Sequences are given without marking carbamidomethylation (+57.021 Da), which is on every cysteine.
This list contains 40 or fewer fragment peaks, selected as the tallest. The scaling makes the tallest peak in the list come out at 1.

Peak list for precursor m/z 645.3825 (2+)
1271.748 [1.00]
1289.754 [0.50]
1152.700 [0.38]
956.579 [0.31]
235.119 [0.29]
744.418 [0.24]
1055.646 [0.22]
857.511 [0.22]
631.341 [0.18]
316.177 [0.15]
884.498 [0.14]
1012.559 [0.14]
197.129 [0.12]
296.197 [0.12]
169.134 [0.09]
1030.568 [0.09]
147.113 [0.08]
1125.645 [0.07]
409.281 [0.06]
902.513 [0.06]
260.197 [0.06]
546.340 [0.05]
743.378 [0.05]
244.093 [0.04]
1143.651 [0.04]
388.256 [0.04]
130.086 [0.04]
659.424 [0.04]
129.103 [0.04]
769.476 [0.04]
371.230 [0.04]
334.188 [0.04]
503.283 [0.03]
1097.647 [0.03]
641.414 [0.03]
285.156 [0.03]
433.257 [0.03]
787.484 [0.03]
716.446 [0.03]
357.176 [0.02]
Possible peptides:
- HPVVILGADQLK, 99%
Chemical formula: C59H100N16O16
Precursor error: +0.1 ppm
Explained intensity: 74%
Cleavages seen: 11 of 11
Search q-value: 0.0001
Measured neutral mass: 1288.750 Da
Ion assignments:
1289.754  p
1152.700  y11
956.579  y9
235.119  b2
1055.646  y10
857.511  y8
631.341  y6
316.177  y6(2+)
884.498  b9-H2O
1012.559  b10-H2O
197.129  internal-PV
296.197  internal-PVV
169.134  internal-PV-CO
1030.568  b10
147.113  y1
1125.645  b11-H2O
409.281  internal-PVVI
902.513  b9
260.197  y2
546.340  b5
244.093  internal-DQ
1143.651  b11
388.256  y3
130.086  y1-NH3
659.424  b6
129.103  y1-H2O
769.476  b8-H2O
371.230  y3-NH3
334.188  b3
503.283  y4
641.414  b6-H2O
433.257  b4
787.484  b8
716.446  b7
357.176  internal-DQL

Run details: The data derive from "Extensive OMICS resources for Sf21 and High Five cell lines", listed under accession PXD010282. Species listed for the study: Spodoptera frugiperda and Trichoplusia ni. Sample conditions: strain: High Five; material: cells; extract: tryptic peptides, high pH reversed-phase prefractionated; method: MaxQuant Andromeda peak list, HCD FTMS. Digested with trypsin. Where isotope peaks gave a fragment's charge, it was converted to its singly charged m/z.